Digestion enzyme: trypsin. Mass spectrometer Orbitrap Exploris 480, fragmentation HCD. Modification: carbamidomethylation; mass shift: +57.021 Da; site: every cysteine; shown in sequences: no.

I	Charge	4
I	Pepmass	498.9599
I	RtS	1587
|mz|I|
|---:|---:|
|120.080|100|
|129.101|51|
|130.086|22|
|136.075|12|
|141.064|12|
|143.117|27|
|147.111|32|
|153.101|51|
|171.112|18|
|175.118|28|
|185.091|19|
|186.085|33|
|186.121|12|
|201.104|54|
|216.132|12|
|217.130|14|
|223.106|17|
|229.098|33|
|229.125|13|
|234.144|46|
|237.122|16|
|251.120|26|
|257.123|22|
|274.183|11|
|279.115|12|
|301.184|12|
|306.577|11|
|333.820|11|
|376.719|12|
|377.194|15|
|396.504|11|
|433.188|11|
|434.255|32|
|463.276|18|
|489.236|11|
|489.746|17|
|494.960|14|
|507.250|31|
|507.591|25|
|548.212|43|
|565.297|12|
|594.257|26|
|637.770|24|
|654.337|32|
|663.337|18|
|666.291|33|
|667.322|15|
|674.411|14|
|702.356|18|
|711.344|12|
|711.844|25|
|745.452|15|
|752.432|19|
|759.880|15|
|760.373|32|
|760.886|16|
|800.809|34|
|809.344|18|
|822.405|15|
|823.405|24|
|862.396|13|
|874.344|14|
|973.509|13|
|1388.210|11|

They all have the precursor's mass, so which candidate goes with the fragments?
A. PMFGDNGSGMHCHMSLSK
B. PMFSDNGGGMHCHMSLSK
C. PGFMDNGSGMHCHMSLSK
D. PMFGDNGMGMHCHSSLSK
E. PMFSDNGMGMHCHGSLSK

The answer is PMFGDNGSGMHCHMSLSK, option A. The number of matched b and y ions is 15 for A, 11 for B, 13 for C, 9 for D and 5 for E.

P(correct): 99%
Ion assignments: 147.11 -> y1, 234.14 -> y2, 434.26 -> y4, 565.30 -> y5, 702.36 -> y6, 862.40 -> y7, 333.82 -> y8+++, 594.26 -> y10++, 396.50 -> y10+++, 637.77 -> y11++, 666.29 -> y12++, 809.34 -> y15++, 229.10 -> b2, 433.19 -> b4, 548.21 -> b5, 129.10 -> y1-H2O, 130.09 -> y1-NH3, 216.13 -> y2-H2O, 800.81 -> y15-NH3++, 874.34 -> y16-NH3++, 201.10 -> a2, 251.12 -> int MF-CO, 279.12 -> int MF, 120.08 -> F immonium